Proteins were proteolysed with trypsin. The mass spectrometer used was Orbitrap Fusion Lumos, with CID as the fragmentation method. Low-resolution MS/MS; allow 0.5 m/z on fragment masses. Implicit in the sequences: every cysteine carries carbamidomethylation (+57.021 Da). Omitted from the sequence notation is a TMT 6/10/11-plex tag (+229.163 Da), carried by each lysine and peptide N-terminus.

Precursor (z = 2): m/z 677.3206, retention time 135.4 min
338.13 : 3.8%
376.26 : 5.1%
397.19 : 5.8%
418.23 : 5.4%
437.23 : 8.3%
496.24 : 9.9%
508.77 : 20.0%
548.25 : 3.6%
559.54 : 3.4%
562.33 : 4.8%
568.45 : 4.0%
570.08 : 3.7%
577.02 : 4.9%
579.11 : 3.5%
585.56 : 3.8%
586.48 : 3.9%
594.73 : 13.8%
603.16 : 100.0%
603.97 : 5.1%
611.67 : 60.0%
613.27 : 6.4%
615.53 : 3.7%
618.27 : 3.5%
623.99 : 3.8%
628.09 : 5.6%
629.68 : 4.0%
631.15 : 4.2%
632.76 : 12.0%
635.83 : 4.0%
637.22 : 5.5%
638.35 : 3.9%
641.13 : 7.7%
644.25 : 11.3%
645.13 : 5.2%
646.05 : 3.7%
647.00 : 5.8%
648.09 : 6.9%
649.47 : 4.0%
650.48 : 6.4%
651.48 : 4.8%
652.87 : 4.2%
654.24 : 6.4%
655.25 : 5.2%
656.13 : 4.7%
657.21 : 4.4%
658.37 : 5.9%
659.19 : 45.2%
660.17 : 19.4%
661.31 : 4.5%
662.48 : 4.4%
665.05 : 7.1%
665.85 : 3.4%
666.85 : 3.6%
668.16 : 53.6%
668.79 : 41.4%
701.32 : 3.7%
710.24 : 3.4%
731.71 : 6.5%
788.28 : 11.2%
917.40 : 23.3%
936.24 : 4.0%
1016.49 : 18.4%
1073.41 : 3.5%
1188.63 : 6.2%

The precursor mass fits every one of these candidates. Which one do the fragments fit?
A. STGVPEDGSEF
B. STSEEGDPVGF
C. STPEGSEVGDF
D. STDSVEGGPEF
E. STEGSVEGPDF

It's C: STPEGSEVGDF. Matched fragment ions of the b and y series: 3 for A, 3 for B, 13 for C, 3 for D and 5 for E.

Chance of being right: 99%
Peaks accounted for: y3 = 338.13, y4 = 437.23, y7 = 710.24, y9 = 936.24, b2 = 418.23, b4 = 644.25, b5 = 701.32, b6 = 788.28, b7 = 917.40, b8 = 1016.49, b9 = 1073.41, b10 = 1188.63, y5-H2O = 548.25, prec-H2O(2+) = 668.16, b4 M+1 = 645.13